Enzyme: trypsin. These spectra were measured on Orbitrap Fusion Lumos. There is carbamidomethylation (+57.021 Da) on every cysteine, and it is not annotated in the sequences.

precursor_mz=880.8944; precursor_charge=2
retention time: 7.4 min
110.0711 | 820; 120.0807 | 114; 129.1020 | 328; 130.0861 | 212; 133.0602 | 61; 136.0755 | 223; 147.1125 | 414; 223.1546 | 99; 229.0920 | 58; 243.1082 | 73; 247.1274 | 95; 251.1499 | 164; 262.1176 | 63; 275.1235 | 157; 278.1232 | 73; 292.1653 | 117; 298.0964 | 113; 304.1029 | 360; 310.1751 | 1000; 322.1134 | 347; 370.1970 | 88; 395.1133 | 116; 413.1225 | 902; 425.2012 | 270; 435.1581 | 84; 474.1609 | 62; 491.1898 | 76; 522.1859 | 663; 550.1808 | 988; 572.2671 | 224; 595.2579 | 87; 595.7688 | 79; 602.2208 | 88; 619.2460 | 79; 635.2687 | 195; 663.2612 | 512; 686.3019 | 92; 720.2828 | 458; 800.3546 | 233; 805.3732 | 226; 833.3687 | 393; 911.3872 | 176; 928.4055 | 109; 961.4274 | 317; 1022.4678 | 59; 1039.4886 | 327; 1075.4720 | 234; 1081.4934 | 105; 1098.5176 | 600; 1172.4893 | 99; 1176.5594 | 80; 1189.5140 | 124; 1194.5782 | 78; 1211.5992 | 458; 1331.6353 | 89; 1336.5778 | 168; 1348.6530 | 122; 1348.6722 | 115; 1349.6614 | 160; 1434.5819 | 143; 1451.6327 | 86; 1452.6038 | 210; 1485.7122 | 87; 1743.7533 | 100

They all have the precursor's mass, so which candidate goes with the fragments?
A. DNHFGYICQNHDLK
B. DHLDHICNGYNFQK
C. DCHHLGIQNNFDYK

C

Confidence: 99%
Ions assigned: y1 = 147.1125 | y2 = 310.1751 | y3 = 425.2012 | y4 = 572.2671 | y6 = 800.3546 | y7 = 928.4055 | y9 = 1098.5176 | y10 = 1211.5992 | y11 = 1348.6722 | y12 = 1485.7122 | b3 = 413.1225 | b4 = 550.1808 | b5 = 663.2612 | b6 = 720.2828 | b7 = 833.3687 | b8 = 961.4274 | b9 = 1075.4720 | b10 = 1189.5140 | b10++ = 595.2579 | b11 = 1336.5778 | y1-H2O = 129.1020 | y1-NH3 = 130.0861 | y2-H2O = 292.1653 | y7-NH3 = 911.3872 | y9-NH3 = 1081.4934 | y10-NH3 = 1194.5782 | y11-NH3 = 1331.6353 | b3-H2O = 395.1133 | b10-NH3 = 1172.4893 | b12-NH3 = 1434.5819 | a4 = 522.1859 | a5 = 635.2687 | a7 = 805.3732 | HL-CO internal = 223.1546 | NN internal = 229.0920 | QN internal = 243.1082 | HH-CO internal = 247.1274 | HL internal = 251.1499 | NF internal = 262.1176 | HH internal = 275.1235 | CH internal = 298.0964 | NNFD internal = 491.1898 | imm. H = 110.0711 | imm. F = 120.0807 | imm. Y = 136.0755